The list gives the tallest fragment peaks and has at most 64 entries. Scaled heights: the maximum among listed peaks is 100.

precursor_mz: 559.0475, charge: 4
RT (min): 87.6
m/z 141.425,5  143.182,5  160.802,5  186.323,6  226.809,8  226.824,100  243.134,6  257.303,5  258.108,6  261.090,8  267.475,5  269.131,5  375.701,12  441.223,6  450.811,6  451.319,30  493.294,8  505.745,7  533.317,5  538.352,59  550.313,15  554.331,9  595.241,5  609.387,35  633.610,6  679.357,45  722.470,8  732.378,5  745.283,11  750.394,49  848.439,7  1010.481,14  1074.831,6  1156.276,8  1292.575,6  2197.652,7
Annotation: 451.319 is y1 | 538.352 is y2 | 609.387 is y3 | 722.470 is y4 | 493.294 is b2 | 550.313 is b3 | 679.357 is b4 | 750.394 is b5 | 1010.481 is b7 | 732.378 is b5-H2O | 243.134 is int EL | 258.108 is int EQ | 261.090 is int ME
Leading candidate: [+304.2071]-STGEAMELMEQLASK[+304.2071]
Match confidence: 99%
PTMs: a TMTpro tag on the N-terminus and a TMTpro tag on K15; Monoisotopic mass: 2232.1627 Da; Explained intensity: 54%; Observed mass: 2232.161 Da; Order not fixed by the main ion series: S1-T2, M6-E7, L8-Q11

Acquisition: Proteolysis was carried out with trypsin. Instrument for these spectra: Orbitrap Fusion Lumos.